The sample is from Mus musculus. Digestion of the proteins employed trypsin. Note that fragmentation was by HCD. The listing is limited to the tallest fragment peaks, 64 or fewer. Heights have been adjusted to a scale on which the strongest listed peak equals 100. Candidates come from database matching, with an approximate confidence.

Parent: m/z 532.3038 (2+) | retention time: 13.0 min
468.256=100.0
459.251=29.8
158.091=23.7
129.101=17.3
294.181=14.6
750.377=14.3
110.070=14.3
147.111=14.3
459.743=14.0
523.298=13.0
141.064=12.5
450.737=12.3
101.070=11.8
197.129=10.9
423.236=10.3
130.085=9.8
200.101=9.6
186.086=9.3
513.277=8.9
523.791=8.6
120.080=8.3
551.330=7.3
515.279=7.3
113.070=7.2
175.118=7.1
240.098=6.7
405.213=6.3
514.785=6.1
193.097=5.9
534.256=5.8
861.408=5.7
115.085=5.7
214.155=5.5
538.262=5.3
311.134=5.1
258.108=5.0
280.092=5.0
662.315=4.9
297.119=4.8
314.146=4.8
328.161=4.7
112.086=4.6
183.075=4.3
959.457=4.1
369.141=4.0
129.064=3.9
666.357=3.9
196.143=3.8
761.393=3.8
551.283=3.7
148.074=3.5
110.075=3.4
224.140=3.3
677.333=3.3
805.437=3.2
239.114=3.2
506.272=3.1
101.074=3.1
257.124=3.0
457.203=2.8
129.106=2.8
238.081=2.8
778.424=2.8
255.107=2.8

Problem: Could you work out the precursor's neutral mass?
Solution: By the relation M = (m/z − 1.00728) × 2, M is 1062.593 Da.

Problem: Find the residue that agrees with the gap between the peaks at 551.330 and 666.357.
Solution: The observed gap, 115.027, agrees with the residue mass of aspartate (D), 115.027.

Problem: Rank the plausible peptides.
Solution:
- QLRDTFRK | 0.99

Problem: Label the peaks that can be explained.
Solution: a1 (101.070); imm R-NH3 (112.086); imm F (120.080); y1-H2O (129.101); y1-NH3 (130.085); y1 (147.111); a2 (214.155); b2-H2O (224.140); b7-NH3²⁺ (450.737); b7²⁺ (459.251); b4 (513.277); precursor-H2O²⁺ (523.298); precursor-NH3²⁺ (523.791); y4 (551.330); y5 (666.357); b6 (761.393); y6-NH3 (805.437)

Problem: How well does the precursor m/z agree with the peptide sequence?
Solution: The m/z calculates to 532.3040, so the error is -0.4 ppm.

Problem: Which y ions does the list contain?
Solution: y1, y4 and y5.

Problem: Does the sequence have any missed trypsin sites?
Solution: 2, after R3 and R7.

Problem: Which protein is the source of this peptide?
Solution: 15-hydroxyprostaglandin dehydrogenase [NAD(+)] (Hpgd, Q8VCC1), residues 70 to 77.